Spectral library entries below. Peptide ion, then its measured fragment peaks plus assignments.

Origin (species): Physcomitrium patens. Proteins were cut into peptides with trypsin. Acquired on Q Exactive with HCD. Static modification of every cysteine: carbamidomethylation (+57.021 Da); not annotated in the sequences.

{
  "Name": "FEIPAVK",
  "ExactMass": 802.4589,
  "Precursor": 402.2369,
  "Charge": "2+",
  "ms2": [[102.055, 4, "imm E"], [103.039, 5], [103.054, 9], [110.071, 4], [120.081, 100, "imm F"], [120.089, 7], [121.078, 12], [129.102, 7, "y1-H2O"], [133.086, 6], [136.076, 4], [147.113, 10, "y1"], [156.077, 11], [167.083, 4], [169.097, 13, "PA internal"], [179.108, 7], [181.099, 70], [199.122, 8], [225.060, 3], [245.097, 4], [246.181, 12, "y2"], [249.123, 30, "a2"], [268.165, 13, "PAV internal"], [275.166, 5], [277.118, 26, "b2"], [293.190, 4], [313.180, 9], [327.407, 4], [370.221, 13], [393.255, 8], [414.272, 29, "y4"], [473.301, 4], [527.355, 19, "y5"], [540.319, 14], [541.318, 50], [625.353, 15], [656.399, 6, "y6"], [689.359, 4]]
}
Probability correct: 98%

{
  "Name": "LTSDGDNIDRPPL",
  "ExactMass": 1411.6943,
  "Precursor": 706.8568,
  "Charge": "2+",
  "ms2": [[110.072, 21], [120.081, 31], [129.103, 31], [133.076, 46], [137.072, 65], [142.123, 39], [157.416, 20], [161.070, 66], [187.144, 100, "a2"], [188.019, 21], [191.118, 36], [197.129, 39, "b2-H2O"], [209.107, 30], [211.578, 25], [215.140, 75, "b2"], [217.695, 23], [237.598, 23], [301.204, 24], [326.209, 72, "y3"], [336.538, 28], [413.678, 25], [420.988, 23], [460.231, 22], [576.784, 36], [588.244, 27], [597.333, 87, "y5"], [650.090, 25], [710.415, 30, "y6"], [729.396, 30], [737.610, 25], [824.462, 40, "y7"], [931.775, 25], [996.503, 55, "y9"], [1111.547, 48, "y10"], [1131.551, 26], [1198.562, 97, "y11"]]
}
Probability correct: 99%

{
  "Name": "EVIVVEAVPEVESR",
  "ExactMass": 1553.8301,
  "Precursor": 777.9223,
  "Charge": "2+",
  "ms2": [[103.052, 30], [103.957, 17], [120.081, 46], [121.078, 20], [126.274, 22], [129.104, 22], [136.076, 32], [137.073, 20], [144.816, 16], [175.118, 25, "y1"], [183.111, 20], [199.123, 30], [223.123, 48], [229.118, 99, "b2"], [231.128, 21], [247.157, 32], [299.186, 31], [324.192, 30, "b3-H2O"], [339.403, 21], [342.202, 50, "b3"], [403.219, 24], [422.995, 19], [432.372, 24], [441.269, 39, "b4"], [545.259, 20], [593.209, 21], [601.024, 21], [716.361, 93, "y6"], [815.422, 45, "y7"], [879.315, 25], [886.463, 45, "y8"], [1015.502, 81, "y9"], [1016.519, 35], [1114.575, 100, "y10"], [1121.216, 21], [1123.545, 22], [1201.764, 20], [1213.625, 32, "y11"]]
}
Probability correct: 99%